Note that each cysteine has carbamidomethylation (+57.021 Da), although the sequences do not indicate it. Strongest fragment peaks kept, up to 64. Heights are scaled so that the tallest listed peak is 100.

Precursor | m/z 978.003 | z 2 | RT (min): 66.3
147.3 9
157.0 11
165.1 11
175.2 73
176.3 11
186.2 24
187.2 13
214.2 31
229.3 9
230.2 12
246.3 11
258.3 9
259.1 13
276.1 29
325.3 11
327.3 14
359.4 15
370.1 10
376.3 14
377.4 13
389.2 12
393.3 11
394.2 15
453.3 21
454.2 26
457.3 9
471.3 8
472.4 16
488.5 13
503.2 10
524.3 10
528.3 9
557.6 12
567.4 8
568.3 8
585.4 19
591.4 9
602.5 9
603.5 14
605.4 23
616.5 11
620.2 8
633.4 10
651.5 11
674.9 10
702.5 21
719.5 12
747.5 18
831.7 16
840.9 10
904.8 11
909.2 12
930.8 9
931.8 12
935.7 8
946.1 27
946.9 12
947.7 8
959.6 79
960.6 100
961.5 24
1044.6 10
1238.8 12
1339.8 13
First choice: M[Oxidation]QLNITGHNVEITEALR (prob. 0.99)
PTMs: oxidation on M1; Molecular formula: C82H139N25O28S; Calculated monoisotopic mass: 1953.9942 Da; Share of listed intensity explained: 28%; Bond coverage: 13 of 16; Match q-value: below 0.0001; Precursor neutral mass: 1953.991 Da; Order not shown by the fragments: G7-H8, I12-T13, A15-L16
Ions assigned:
y1+	175.2
y3+	359.4
y4+	488.5
y6+	702.5
y7+	831.7
y8+	930.8
y9+	1044.6
y11+	1238.8
y11++	620.2
y12+	1339.8
y15++	840.9
y16++	904.8
b2+	276.1
b3+	389.2
b4+	503.2
b5+	616.5
y4-NH3+	471.3
b2-H2O+	258.3
b2-NH3+	259.1

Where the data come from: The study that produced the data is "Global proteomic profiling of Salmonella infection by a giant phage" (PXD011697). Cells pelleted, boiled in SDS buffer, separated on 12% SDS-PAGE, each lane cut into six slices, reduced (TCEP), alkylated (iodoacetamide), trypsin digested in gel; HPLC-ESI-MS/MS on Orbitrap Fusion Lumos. Recorded for this sample: organism: Salmonella enterica serovar Typhimurium; material: cells; medium: M9CA medium with glucose. The peptides come from proteins digested with trypsin. Mass spectrometer used: Orbitrap Fusion Lumos. The fragment scans are low resolution (about ±0.5 m/z).